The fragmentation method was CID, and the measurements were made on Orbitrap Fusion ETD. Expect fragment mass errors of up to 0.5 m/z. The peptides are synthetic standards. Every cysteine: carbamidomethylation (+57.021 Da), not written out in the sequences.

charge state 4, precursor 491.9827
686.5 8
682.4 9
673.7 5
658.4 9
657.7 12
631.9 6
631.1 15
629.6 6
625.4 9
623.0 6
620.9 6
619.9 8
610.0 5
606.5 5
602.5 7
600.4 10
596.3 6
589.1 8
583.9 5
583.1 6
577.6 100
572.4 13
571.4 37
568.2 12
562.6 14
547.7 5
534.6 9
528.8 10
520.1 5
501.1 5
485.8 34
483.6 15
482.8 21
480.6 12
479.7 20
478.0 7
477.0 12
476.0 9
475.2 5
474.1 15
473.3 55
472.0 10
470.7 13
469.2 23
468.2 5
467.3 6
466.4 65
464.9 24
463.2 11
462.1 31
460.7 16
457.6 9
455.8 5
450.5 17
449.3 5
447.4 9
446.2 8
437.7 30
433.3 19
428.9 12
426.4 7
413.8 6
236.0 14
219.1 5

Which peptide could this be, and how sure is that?
HLLTHGGPRPHHCTQCG
Conf.: 99%

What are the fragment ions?
236.0 -> y2 | 464.9 -> y4 | 534.6 -> y14 3+ or b14 3+ | 577.6 -> b15 3+ | 625.4 -> y10 2+ | 682.4 -> y12 2+

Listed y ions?
y2, y4, y10 and y12.